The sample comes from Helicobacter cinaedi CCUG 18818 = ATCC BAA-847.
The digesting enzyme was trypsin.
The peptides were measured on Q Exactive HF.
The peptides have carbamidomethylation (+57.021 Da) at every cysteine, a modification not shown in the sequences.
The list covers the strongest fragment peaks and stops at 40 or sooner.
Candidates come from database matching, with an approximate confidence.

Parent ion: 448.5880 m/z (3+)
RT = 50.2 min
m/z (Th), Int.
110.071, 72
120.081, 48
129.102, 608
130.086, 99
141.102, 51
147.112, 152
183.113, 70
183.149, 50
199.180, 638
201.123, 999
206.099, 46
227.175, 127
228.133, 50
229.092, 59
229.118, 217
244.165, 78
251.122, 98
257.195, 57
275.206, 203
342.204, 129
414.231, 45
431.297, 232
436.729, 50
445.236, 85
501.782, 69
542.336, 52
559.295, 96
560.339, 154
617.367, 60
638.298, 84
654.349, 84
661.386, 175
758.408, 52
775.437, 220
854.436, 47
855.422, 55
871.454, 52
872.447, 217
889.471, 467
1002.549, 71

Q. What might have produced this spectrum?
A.
  LLDINNTEGVKK [confident, 99%]

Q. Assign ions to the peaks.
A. y1-H2O at 129.10, y1-NH3 at 130.09, y1 at 147.11, a2 at 199.18, internal LD-CO at 201.12, b2 at 227.18, internal IN at 228.13, internal NN at 229.09, internal LD at 229.12, y2-H2O at 257.20, y2 at 275.21, b3 at 342.20, internal EGVK at 414.23, y4 at 431.30, y8-NH3^2 at 436.73, y8^2 at 445.24, y9^2 at 501.78, y10^2 at 559.30, y5 at 560.34, y6 at 661.39, y7-NH3 at 758.41, y8-H2O at 871.45, y8-NH3 at 872.45, y8 at 889.47, y9 at 1002.55